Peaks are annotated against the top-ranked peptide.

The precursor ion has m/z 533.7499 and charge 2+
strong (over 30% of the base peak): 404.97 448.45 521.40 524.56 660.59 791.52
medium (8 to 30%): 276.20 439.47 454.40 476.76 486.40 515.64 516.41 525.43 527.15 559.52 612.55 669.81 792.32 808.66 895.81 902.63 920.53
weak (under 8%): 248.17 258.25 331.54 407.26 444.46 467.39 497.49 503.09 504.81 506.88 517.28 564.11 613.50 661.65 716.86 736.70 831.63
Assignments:
- 444.46: y4
- 559.52: y5 +D
- 660.59: y6 +T
- 791.52: y7 +M
- 276.20: b2 +N[Deamidated]C[Carbamidomethyl]
- 407.26: b3 +M
- 920.53: b8
- 467.39: y8-H2O(2+)
- 258.25: b2-H2O
- 248.17: a2
- 524.56: prec-H2O(2+)
- 661.65: y6 M+1
- 792.32: y7 M+1
First choice: N[Deamidated]C[Carbamidomethyl]MTDLLAK
Match confidence: 0.98
Elemental formula: C43H75N11O16S2 | Theoretical neutral mass: 1065.4835 Da | Cleavages seen: 5 of 8 | From protein: Receptor expression-enhancing protein 5 (Reep5, Q60870) | Protein positions: 13-21 | Organism: Mus musculus | Observed mass: 1065.485 Da

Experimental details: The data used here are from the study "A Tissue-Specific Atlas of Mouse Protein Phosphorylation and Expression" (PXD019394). The specimen is from Mus musculus. Sample conditions: run type: fraction series; material: brain; extract: whole proteome, in-gel tryptic digest; fraction: 11. Digestion: trypsin. Mass spectrometer LTQ Orbitrap, fragmentation CID. Fragment m/z values are accurate only to about 0.5.